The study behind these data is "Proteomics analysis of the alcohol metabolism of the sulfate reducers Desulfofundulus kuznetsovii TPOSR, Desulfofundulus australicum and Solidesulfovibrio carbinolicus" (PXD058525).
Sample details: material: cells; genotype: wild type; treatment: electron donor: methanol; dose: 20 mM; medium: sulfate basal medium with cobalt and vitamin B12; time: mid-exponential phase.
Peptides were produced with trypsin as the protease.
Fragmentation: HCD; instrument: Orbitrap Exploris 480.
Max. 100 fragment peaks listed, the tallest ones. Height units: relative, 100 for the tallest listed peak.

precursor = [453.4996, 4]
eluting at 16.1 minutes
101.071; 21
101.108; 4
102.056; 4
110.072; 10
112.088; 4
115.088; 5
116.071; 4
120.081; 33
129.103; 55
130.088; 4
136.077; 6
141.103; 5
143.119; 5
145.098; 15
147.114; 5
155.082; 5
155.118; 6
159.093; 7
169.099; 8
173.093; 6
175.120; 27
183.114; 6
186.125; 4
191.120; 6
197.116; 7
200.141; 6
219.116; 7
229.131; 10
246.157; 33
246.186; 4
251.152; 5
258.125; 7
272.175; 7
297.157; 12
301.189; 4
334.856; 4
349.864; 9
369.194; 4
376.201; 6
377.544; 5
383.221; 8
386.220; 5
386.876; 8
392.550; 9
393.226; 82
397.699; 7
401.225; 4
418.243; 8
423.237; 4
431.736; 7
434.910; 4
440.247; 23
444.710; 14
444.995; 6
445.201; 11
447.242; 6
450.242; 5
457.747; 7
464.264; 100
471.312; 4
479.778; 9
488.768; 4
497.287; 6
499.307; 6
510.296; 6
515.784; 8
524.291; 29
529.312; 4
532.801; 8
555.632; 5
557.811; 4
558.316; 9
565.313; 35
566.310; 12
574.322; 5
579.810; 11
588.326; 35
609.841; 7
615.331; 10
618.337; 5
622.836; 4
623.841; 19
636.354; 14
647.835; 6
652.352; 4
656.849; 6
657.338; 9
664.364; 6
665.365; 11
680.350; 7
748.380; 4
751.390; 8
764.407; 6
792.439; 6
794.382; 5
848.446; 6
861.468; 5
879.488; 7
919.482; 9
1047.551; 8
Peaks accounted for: 175.12 y1 +R; 246.16 y2 +A; 393.23 y3 +F; 197.12 y3++; 464.26 y4 +A; 565.31 y5 +T; 636.35 y6 +A; 764.41 y7 +Q; 656.85 y12++; 200.14 b2 +KA; 386.22 b3 +W; 499.31 b4 +I; 879.49 b7 +KDH; 440.25 b7++; 488.77 b8++ +P; 524.29 b9++ +A; 349.86 b9+++; 588.33 b10++ +Q; 392.55 b10+++; 623.84 b11++ +A; 229.13 y2-NH3; 376.20 y3-NH3; 447.24 y4-NH3; 618.34 y6-H2O; 457.75 y9-H2O++; 647.84 y12-H2O++; 183.11 b2-NH3; 369.19 b3-NH3; 861.47 b7-H2O; 431.74 b7-NH3++; 515.78 b9-NH3++; 579.81 b10-NH3++; 615.33 b11-NH3++; 665.37 b12-H2O++; 101.11 a1; 471.31 a4; 141.10 internal PA-CO; 145.10 internal AT-CO; 155.08 internal AT-H2O; 169.10 internal PA; 173.09 internal AT; 191.12 internal AF-CO; 219.12 internal AF; 258.13 internal AW; 297.16 internal PAQ; 101.07 imm Q; 110.07 imm H; 112.09 imm R-NH3; 120.08 imm F; 159.09 imm W
Sequences that fit:
- KAWIKDHPAQATAFAR [0.99]
Molecular formula: C83H127N25O21; Explained intensity: 67%; Bond coverage: 12 of 15; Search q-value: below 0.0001; Neutral mass: 1809.969 Da